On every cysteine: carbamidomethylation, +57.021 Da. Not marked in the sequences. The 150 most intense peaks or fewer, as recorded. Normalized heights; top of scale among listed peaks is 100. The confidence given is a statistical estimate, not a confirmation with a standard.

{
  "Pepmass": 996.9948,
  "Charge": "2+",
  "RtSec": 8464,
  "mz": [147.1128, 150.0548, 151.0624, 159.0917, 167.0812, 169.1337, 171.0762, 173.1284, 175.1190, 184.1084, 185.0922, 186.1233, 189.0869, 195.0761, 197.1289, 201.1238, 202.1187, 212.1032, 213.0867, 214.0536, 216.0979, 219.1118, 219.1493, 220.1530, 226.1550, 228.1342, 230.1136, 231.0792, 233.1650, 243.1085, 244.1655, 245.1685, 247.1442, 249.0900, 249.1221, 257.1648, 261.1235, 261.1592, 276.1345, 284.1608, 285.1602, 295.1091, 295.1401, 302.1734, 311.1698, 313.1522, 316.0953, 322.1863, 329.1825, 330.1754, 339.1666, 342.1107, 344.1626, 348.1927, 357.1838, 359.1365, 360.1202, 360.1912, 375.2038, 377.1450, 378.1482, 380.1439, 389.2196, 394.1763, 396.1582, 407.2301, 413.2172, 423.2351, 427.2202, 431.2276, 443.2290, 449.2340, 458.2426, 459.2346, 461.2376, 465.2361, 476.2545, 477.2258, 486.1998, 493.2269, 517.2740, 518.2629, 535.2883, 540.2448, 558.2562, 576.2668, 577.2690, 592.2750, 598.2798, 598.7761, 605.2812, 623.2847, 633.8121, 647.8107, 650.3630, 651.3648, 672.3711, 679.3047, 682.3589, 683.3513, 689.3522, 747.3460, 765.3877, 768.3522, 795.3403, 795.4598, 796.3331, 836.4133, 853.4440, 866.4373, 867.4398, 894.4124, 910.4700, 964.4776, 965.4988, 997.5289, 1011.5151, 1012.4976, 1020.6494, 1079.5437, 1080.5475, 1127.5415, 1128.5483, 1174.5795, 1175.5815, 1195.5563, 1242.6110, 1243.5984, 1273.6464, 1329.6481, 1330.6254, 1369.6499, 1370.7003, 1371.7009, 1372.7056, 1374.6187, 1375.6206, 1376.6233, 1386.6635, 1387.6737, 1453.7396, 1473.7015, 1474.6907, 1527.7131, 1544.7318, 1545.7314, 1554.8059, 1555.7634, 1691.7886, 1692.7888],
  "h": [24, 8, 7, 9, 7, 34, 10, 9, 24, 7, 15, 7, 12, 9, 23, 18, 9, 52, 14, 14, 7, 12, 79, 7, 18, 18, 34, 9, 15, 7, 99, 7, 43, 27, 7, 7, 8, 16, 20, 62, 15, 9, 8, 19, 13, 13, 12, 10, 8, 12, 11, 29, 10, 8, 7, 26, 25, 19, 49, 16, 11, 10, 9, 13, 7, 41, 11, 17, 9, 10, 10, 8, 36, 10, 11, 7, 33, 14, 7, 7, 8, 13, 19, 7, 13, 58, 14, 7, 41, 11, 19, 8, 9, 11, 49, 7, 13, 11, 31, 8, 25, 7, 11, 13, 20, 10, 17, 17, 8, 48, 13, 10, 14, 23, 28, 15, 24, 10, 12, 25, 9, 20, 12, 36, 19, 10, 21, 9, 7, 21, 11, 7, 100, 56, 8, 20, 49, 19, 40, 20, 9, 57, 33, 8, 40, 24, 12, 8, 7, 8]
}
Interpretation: FVQTM(+15.99)PVYTDIFQYPK (almost certain)
Mods: oxidation on M5; Elemental formula: C95H137N19O26S; Precursor mass error: +2.4 ppm; Explained intensity: 35%; From protein: Amine oxidase (C34H4.1, O45144); Protein positions: 316-331; Protein's organism: Caenorhabditis elegans
Ion assignments: 1370.7003 is y11; 244.1655 is y2; 219.1493 is a2; 576.2668 is internal PVYTD; 1371.7009 is y11 isotope; 375.2038 is b3; 247.1442 is b2; 407.2301 is y3; 1174.5795 is y9; 458.2426 is b4-H2O; 476.2545 is b4; 682.3589 is y5; 689.3522 is internal PVYTDI; 1011.5151 is y8; 147.1128 is y1; 605.2812 is b5-H2O; 1175.5815 is y9 isotope; 535.2883 is y4; 360.1912 is internal PVY; 226.1550 is y2-H2O; 910.4700 is y7; 577.2690 is internal PVYTD isotope; 518.2629 is y4-NH3; 311.1698 is internal VQT-H2O; 461.2376 is internal PVYT; 344.1626 is internal M(+15.99)PV; 380.1439 is internal YTD; 389.2196 is y3-H2O; 1453.7396 is y12-CH4SO; 623.2847 is b5; 329.1825 is internal VQT; 517.2740 is y4-H2O; 1372.7056 is y11 2nd isotope; 493.2269 is internal YTDI; 1273.6464 is y10; 220.1530 is a2 isotope; 245.1685 is y2 isotope

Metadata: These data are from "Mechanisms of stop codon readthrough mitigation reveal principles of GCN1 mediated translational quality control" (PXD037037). Organisms in this study: Caenorhabditis elegans and Homo sapiens. The enzyme used for digestion was trypsin. Acquisition details: instrument Q Exactive HF, fragmentation HCD.